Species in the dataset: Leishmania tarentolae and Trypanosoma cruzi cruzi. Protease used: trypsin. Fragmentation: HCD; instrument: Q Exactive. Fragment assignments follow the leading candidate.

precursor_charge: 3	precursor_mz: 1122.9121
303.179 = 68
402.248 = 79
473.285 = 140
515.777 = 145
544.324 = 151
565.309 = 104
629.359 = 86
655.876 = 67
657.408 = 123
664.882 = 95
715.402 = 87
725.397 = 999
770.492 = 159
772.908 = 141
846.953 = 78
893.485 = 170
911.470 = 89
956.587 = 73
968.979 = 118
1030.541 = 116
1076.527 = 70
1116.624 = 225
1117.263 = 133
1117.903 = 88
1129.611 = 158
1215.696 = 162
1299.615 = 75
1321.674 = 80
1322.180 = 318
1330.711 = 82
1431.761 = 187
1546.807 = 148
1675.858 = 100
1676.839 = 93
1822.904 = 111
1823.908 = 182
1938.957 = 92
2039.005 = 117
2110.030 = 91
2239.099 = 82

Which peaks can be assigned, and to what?
303.179 -> y2, 402.248 -> y3, 473.285 -> y4, 515.777 -> b10++, 544.324 -> y5, 565.309 -> b11++, 629.359 -> b12++, 655.876 -> b13-H2O++, 657.408 -> y6, 664.882 -> b13++, 715.402 -> b14++, 725.397 -> b7, 770.492 -> y7, 772.908 -> b15++, 893.485 -> b9, 956.587 -> y9, 1030.541 -> b10, 1076.527 -> b20++, 1116.624 -> y10, 1129.611 -> b11, 1215.696 -> y11, 1321.674 -> y24++, 1330.711 -> y12, 1431.761 -> y13, 1546.807 -> y14, 1675.858 -> y15, 1822.904 -> y16, 1823.908 -> y16 iso1, 2039.005 -> y18, 2110.030 -> y19

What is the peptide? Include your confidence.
{"RPLATADPAHVKATDFEDTDVC(+57.02)SVLLAAVQR": 0.99}

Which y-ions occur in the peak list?
y2, y3, y4, y5, y6, y7, y9, y10, y11, y12, y13, y14, y15, y16, y18, y19 and y24.

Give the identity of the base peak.
At m/z 725.397: b7, corresponding to the first 7 residues (RPLATAD), charge 1+.